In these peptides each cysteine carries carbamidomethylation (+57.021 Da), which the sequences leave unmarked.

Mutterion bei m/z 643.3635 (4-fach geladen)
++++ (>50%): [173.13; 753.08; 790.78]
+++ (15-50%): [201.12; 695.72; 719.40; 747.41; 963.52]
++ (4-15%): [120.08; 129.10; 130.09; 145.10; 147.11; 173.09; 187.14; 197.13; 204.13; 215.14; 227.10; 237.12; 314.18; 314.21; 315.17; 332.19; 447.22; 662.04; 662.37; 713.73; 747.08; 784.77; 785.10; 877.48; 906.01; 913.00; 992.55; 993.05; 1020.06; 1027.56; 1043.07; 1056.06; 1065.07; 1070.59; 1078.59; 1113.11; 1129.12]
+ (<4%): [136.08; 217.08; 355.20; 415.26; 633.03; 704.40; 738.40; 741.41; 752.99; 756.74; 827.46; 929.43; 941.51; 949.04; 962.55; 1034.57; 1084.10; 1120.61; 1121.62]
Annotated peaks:
mz,ion
173.13,a(2)
753.08,y(22)+++
790.78,y(23)+++
201.12,b(2)
719.40,y(21)+++
695.72,y(20)+++
747.41,b(22)+++ isotope
204.13,y(2)
1043.07,y(20)++
129.10,y(1)-H2O
332.19,y(3)
187.14,int. IT-CO
1078.59,y(21)++
1129.12,y(22)++
215.14,int. IT
147.11,y(1)
662.37,y(19)+++ isotope
315.17,y(3)-NH3
145.10,int. TA-CO
747.08,b(22)+++
197.13,int. IT-H2O
314.18,y(3)-H2O
173.09,int. TA
993.05,y(19)++ isotope
130.09,y(1)-NH3
662.04,y(19)+++
447.22,y(4)
992.55,y(19)++
314.21,b(3)
633.03,y(18)+++
415.26,b(4)
1034.57,y(20)-NH3++
941.51,y(8)-NH3
1120.61,y(22)-NH3++
949.04,y(18)++
Call: SIITATSALVRAASAAQRELIDQGK
Match confidence: fairly high, 90%
Not ruled out: none in contention
Modified residues: none
Molecular formula: C109H192N34O37
Explained intensity: 78%
Backbone bonds with an ion: 10 of 24
Organism: Trichoplusia ni
Order not shown by the fragments: S1-I2, A8-I21

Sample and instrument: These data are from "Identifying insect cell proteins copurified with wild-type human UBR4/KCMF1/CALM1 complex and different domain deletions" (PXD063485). This one is from Trichoplusia ni. Experimental condition: strain: High Five cells; material: purified recombinant human UBR4/KCMF1/CALM1 complex with copurified insect proteins; extract: HisTrap affinity and size-exclusion purification. Proteolysis was carried out with trypsin. Peptides were fragmented with HCD and the spectra were recorded on Orbitrap Exploris 480.